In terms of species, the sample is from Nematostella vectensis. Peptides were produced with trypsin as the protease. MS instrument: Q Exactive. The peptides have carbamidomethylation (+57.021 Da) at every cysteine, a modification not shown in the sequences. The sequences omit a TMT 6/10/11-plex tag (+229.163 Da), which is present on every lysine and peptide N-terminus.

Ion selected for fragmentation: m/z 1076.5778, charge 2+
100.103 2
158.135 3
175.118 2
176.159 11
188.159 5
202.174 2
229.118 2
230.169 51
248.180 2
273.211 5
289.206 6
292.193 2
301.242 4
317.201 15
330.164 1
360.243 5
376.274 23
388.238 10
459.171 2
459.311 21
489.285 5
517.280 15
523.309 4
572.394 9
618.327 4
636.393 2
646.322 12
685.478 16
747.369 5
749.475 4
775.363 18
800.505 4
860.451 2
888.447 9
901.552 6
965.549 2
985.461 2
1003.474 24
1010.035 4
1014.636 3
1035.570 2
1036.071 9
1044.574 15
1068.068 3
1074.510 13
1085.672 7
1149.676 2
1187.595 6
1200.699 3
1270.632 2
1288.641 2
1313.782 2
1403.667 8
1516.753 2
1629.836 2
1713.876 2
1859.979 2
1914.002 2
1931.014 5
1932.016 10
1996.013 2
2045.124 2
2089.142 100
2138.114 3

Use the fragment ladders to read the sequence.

The 2+ precursor at m/z 1076.5778 corresponds to a neutral mass of 2151.141 Da.

Series: y; read from: C-terminus; start: water plus a proton (19.018):
y1 376.274: +357.256 = K(+229.16)
y2 523.309: +147.035 = M(+15.99)
y3 636.393: +113.084 = L/I
y4 749.475: +113.082 = L/I
y6 965.549: +216.074 = a mass that would fit D + T, or E + S
y8 1149.676: +184.127 = a mass that would fit A + L/I
Gap between the last y ion and the whole peptide (MH+): 1002.47 = an unresolved gap

b series (read from the N-terminus; start 1.007, a proton):
b1 317.201: +316.194 = S with the terminal +229.16
b2 388.238: +71.037 = A
b3 517.280: +129.042 = E
b4 646.322: +129.042 = E
b5 775.363: +129.041 = E
b6 888.447: +113.084 = L/I
b7 1003.474: +115.027 = D
b8 1074.510: +71.036 = A
b9 1187.595: +113.085 = L/I
b10 1288.641: +101.046 = T
b11 1403.667: +115.026 = D
b12 1516.753: +113.086 = L/I
b13 1629.836: +113.083 = L/I
End of the b ladder to MH+ - H2O: 504.30 = a mass that would fit K(+229.16) + M(+15.99)

Match = SAEEELDALTDLLM[Oxidation]K, mass (calc.) = 2151.139 Da. These steps cannot tell L from I.

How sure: confident, 99%
Fragment assignments: cleaved tag at 230.169, a1 at 289.206, b1 at 317.201, int(LTD) at 330.164, a2 at 360.243, y1 at 376.274, b2 at 388.238, int(AEEE) at 459.171, y2-CH4SO at 459.311, a3 at 489.285, b3 at 517.280, y2 at 523.309, y3-CH4SO at 572.394, a4 at 618.327, y3 at 636.393, b4 at 646.322, y4-CH4SO at 685.478, a5 at 747.369, y4 at 749.475, b5 at 775.363, y5-CH4SO at 800.505, a6 at 860.451, b6 at 888.447, y6-CH4SO at 901.552, y6 at 965.549, b7-H2O at 985.461, b7 at 1003.474, y7-CH4SO at 1014.636, parent-CH4SO^2+ at 1044.574, parent-NH3^2+ at 1068.068, b8 at 1074.510, y8-CH4SO at 1085.672, y8 at 1149.676, b9 at 1187.595, y9-CH4SO at 1200.699, b10-H2O at 1270.632, b10 at 1288.641, y10-CH4SO at 1313.782, b11 at 1403.667, b12 at 1516.753, b13 at 1629.836